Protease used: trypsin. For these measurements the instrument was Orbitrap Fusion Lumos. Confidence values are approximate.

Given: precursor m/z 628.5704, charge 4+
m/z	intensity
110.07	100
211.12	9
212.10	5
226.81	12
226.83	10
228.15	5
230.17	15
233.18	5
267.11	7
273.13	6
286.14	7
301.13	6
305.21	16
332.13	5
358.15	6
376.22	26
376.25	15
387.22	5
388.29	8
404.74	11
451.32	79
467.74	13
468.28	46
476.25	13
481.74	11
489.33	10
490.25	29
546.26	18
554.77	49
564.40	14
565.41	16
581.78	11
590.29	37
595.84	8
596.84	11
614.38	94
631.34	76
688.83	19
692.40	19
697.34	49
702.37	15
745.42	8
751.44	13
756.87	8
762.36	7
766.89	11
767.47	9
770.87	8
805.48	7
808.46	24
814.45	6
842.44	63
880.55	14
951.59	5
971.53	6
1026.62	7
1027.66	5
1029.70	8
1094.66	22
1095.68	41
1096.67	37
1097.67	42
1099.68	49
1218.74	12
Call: (tmtpro)-YYPNHEAVDFYGHYK(tmtpro)
Probability correct: 99%
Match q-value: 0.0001 | Neutral mass: 2510.252 Da | Residues whose order the peaks leave open: P3-N4, V8-D9
Annotation: 110.07 -> Imm-H; 212.10 -> int PN; 267.11 -> int HE; 273.13 -> int HY-CO; 286.14 -> int AVD; 301.13 -> int HY; 305.21 -> cleaved tag; 358.15 -> int YGH; 376.22 -> y_3++; 404.74 -> y_4++; 451.32 -> y_1+; 468.28 -> b_1+; 481.74 -> b_5-NH3++; 490.25 -> b_5++; 546.26 -> b_6-NH3++; 554.77 -> b_6++; 581.78 -> b_7-NH3++; 590.29 -> b_7++; 614.38 -> y_2+; 631.34 -> b_2+; 688.83 -> b_9-NH3++; 697.34 -> b_9++; 702.37 -> y_9++; 751.44 -> y_3+; 762.36 -> b_10-NH3++; 766.89 -> y_10++; 770.87 -> b_10++; 808.46 -> y_4+; 814.45 -> a_4+; 842.44 -> b_4+; 971.53 -> y_5+